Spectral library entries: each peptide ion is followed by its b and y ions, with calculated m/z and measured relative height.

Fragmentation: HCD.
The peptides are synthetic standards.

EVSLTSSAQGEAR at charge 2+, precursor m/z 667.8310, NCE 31
175.1190	7	y(1)
229.1183	20	b(2)
246.1561	12	y(2)
316.1503	16	b(3)
429.2344	3	b(4)
432.2201	13	y(4)
453.7174	4	y(9)++
530.2820	3	b(5)
560.2787	14	y(5)
631.3158	23	y(6)
718.3478	40	y(7)
805.3799	82	y(8)
906.4276	100	y(9)
1019.5116	18	y(10)
1089.5059	4	b(11)
1106.5437	56	y(11)

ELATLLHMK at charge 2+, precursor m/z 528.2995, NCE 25
147.1128	4	y(1)
243.1339	18	b(2)
278.1533	9	y(2)
314.1711	4	b(3)
321.1938	1	y(5)++
371.7177	8	y(6)++
407.2362	16	y(7)++
415.2122	14	y(3)
415.2187	14	b(4)
463.7782	6	y(8)++
528.2963	100	y(4)
528.3028	100	b(5)
641.3803	16	y(5)
641.3868	16	b(6)
742.4280	20	y(6)
778.4457	2	b(7)
813.4651	34	y(7)
909.4863	1	b(8)
926.5492	1	y(8)

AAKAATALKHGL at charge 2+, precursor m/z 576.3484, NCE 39
132.1019	2	y(1)
143.0815	12	b(2)
189.1234	3	y(2)
271.1765	17	b(3)
326.1823	100	y(3)
342.2136	47	b(4)
413.2507	10	b(5)
454.2773	23	y(4)
505.3113	10	y(10)++
514.2984	3	b(6)
540.8298	2	y(11)++
567.3613	10	y(5)
585.3355	3	b(7)
638.3984	11	y(6)
698.4196	4	b(8)
739.4461	16	y(7)
810.4832	24	y(8)
881.5203	26	y(9)
1009.6153	3	y(10)

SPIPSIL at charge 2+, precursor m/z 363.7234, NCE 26
132.1019	100	y(1)
185.0921	16	b(2)
298.1761	29	b(3)
595.3450	25	b(6)